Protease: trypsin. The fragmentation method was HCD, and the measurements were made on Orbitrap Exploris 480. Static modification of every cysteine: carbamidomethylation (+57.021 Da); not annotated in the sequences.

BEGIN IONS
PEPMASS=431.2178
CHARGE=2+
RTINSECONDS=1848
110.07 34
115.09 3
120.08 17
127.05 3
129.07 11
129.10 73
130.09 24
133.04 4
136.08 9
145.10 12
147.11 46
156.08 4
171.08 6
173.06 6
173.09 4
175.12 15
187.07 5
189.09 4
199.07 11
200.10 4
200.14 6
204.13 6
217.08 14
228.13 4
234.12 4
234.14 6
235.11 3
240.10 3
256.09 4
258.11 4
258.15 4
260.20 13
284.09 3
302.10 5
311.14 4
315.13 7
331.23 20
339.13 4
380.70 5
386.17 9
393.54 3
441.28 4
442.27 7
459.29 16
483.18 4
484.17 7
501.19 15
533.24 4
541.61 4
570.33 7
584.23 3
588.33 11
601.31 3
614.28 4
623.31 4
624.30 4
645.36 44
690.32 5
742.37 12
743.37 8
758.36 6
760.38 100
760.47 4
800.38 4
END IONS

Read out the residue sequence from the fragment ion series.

The neutral mass of the precursor (m/z 431.2178, 2+) is 860.421 Da.

y ions: C-terminus first, starting mass water plus a proton (19.018):
y1 147.11: +128.09 = K
y2 260.20: +113.09 = L/I
y3 331.23: +71.03 = A
y4 459.29: +128.06 = Q
y5 588.33: +129.04 = E
y6 645.36: +57.03 = G
y7 760.38: +115.02 = D
Interval from the last y ion to the full peptide (MH+): 101.05 = T

The match is the peptide TDGEQALK. Its calculated mass is 860.424 Da. The steps do not tell L from I, so the letters chosen there are not shown by the ladders.

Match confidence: 99%
Matched peaks: y1-H2O at 129.10 | y1-NH3 at 130.09 | y1 at 147.11 | int. DG at 173.06 | int. GE at 187.07 | a2 at 189.09 | b2-H2O at 199.07 | int. QA at 200.10 | b2 at 217.08 | int. EQ-H2O at 240.10 | b3-H2O at 256.09 | int. EQ at 258.11 | y2 at 260.20 | int. DGE-H2O at 284.09 | int. DGE at 302.10 | int. GEQ at 315.13 | y3 at 331.23 | y7++ at 380.70 | int. GEQA at 386.17 | y4-H2O at 441.28 | y4-NH3 at 442.27 | y4 at 459.29 | y5-H2O at 570.33 | b6-H2O at 584.23 | y5 at 588.33 | y6 at 645.36 | y7-H2O at 742.37 | y7 at 760.38